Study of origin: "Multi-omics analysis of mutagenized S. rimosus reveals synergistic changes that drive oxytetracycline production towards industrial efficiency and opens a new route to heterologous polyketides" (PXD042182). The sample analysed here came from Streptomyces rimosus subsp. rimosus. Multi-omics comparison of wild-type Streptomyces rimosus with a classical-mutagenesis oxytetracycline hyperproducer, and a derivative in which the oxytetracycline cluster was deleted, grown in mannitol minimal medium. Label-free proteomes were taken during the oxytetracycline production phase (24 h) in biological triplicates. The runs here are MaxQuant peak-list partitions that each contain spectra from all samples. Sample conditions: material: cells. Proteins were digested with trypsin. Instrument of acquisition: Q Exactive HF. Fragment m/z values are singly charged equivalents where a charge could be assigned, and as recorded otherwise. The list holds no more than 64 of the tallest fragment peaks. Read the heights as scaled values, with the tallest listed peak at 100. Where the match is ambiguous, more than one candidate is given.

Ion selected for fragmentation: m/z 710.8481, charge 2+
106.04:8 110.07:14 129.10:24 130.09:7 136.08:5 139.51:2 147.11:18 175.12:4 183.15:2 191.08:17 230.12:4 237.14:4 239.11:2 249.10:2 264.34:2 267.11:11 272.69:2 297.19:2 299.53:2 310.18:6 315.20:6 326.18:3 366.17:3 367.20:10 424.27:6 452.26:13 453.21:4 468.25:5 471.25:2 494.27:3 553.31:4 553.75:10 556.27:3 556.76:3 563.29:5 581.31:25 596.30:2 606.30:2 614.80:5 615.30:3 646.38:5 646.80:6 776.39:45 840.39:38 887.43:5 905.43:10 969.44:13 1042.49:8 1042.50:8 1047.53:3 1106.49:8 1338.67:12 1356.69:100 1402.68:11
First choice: KSVHEPM[+15.9949]QTGYK
Conf.: very strong
Modified residues: oxidation on M7; Monoisotopic mass: 1419.6816 Da; Error: -0.0 ppm; Share of listed intensity explained: 57%; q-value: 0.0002; Organism: Streptomyces rimosus; Order taken from the database: S2-V3, P6-Q8
Assignments: 110.07 (imm(H)); 129.10 (y1-H2O); 130.09 (y1-NH3); 136.08 (imm(Y)); 147.11 (y1); 297.19 (b3-H2O); 310.18 (y2); 315.20 (b3); 367.20 (y3); 424.27 (a4); 452.26 (b4); 453.21 (internal SVHE); 468.25 (y4); 553.31 (a5); 553.75 (y9^2); 556.27 (b10^2); 563.29 (b5-H2O); 581.31 (b5); 614.80 (y11-CH4SO^2); 646.80 (y11^2); 776.39 (y7-CH4SO); 840.39 (y7); 905.43 (y8-CH4SO); 969.44 (y8); 1042.50 (y9-CH4SO); 1106.49 (y9)